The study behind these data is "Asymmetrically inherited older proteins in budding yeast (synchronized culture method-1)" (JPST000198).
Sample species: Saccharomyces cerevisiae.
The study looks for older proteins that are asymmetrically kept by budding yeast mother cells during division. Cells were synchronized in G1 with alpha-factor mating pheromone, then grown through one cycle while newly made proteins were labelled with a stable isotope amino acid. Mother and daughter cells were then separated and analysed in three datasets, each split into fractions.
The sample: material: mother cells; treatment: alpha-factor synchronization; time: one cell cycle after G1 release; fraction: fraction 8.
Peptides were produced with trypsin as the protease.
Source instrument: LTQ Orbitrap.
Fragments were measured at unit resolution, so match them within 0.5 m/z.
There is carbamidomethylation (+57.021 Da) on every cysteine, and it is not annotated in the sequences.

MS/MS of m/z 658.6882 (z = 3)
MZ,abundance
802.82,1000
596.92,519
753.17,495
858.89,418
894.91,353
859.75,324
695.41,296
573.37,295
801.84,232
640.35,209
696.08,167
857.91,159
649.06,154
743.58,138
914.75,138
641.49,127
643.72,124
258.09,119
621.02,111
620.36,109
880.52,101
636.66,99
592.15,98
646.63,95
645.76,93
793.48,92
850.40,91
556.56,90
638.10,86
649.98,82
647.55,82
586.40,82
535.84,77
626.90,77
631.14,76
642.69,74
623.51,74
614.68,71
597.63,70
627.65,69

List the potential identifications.
DAALVDHGALMHELQLIK [99%]

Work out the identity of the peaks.
743.58 = y(6); 880.52 = y(7) +H; 626.90 = y(11)++; 695.41 = y(12)++ +H; 753.17 = y(13)++ +D; 802.82 = y(14)++ +V; 858.89 = y(15)++ +L; 573.37 = y(15)+++; 894.91 = y(16)++ +A; 596.92 = y(16)+++; 258.09 = b(3) +DAA; 850.40 = b(9); 801.84 = b(15)++; 857.91 = b(16)++ +L; 914.75 = b(17)++ +I